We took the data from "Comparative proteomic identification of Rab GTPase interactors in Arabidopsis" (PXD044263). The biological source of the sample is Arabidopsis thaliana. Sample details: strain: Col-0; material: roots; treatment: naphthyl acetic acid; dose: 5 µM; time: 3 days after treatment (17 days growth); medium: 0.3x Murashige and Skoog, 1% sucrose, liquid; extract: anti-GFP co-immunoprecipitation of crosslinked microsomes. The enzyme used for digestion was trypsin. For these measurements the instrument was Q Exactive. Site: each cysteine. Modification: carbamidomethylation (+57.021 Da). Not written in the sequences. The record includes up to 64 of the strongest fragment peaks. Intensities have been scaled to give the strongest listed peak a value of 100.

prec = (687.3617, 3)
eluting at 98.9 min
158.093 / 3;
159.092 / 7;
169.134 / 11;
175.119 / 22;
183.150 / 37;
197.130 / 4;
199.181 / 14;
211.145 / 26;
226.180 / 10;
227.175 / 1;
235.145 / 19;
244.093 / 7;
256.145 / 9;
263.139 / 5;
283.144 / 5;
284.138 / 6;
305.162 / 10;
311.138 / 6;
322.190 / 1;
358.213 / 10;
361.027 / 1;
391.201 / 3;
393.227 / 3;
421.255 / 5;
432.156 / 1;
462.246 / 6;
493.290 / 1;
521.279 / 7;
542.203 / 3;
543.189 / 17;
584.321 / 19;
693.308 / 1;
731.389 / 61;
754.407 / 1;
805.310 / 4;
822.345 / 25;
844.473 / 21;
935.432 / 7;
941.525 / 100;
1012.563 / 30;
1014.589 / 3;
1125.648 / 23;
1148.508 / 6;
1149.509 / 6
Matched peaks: 175.12 y1 | 322.19 y2 | 421.26 y3 | 584.32 y4 | 731.39 y5 | 844.47 y6 | 941.53 y7 | 1012.56 y8 | 1125.65 y9 | 263.14 b2 | 391.20 b3 | 693.31 b6 | 822.35 b7 | 935.43 b8 | 158.09 y1-NH3 | 305.16 y2-NH3 | 235.15 a2 | 183.15 PI-CO internal | 199.18 IL-CO internal | 211.15 PI internal | 227.18 IL internal | 244.09 NE internal | 283.14 FY-CO internal | 311.14 FY internal | 358.21 PIF internal | 432.16 GMNE internal | 521.28 PIFY internal
Best hit: YVQGMNEILAPIFYVFR (high, 99%)
Modified residues: none
Molecular formula: C99H146N22O24S
Calculated mass: 2059.0601 Da
Precursor error: +1.5 ppm
Cleavages seen: 13 of 16
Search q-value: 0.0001
Observed mass: 2059.063 Da